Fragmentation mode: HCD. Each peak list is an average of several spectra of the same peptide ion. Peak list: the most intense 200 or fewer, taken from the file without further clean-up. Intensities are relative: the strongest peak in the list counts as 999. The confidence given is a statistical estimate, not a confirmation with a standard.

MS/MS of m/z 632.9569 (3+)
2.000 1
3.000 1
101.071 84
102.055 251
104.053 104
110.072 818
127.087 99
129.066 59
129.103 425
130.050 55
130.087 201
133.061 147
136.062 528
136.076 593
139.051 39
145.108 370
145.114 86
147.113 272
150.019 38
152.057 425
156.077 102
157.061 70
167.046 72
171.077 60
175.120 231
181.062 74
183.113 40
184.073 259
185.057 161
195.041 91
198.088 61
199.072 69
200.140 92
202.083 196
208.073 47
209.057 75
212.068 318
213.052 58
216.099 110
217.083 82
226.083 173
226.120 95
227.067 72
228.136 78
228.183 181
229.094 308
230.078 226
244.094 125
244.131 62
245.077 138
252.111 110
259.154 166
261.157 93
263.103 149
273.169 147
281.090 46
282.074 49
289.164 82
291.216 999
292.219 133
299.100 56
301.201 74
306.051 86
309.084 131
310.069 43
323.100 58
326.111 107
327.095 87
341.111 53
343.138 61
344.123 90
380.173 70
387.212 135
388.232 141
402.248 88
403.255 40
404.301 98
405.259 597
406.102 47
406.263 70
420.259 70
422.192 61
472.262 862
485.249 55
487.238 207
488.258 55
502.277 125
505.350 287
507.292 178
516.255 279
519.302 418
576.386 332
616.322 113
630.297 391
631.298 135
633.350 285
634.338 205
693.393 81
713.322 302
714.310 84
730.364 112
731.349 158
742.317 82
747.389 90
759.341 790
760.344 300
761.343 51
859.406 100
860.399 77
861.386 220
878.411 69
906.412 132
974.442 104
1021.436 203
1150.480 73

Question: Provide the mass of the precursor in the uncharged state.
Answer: Take the m/z, subtract 1.00728, multiply what remains by 3, and you get 1895.849 Da.

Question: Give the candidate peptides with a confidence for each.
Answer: [+144.1021]-QNENEFDENNNNK[+144.1021] [99%]

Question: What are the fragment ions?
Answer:
mz,ion
101.07,imm(Q)
102.06,imm(E)
145.11,cleaved tag
273.17,b1
291.22,y1
292.22,y1 isotope
343.14,int(NNN)
387.21,b2
388.23,y2-17
405.26,y2
406.26,y2 isotope
488.26,a3
502.28,y3-17
516.26,b3
519.30,y3
616.32,y4-17
630.30,b4
631.30,b4 isotope
730.36,y5-17
731.35,a5
742.32,b5-17
747.39,y5
759.34,b5
760.34,b5 isotope
761.34,b5 2nd isotope
859.41,y6-17
860.40,y6-17 isotope
878.41,a6
906.41,b6
1021.44,b7
1150.48,b8

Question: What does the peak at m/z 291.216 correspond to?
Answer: m/z 291.216 is y1: the last residue (K), charge 1+.

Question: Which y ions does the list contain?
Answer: y1, y2, y3 and y5.

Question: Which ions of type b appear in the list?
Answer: b1, b2, b3, b4, b5, b6, b7 and b8.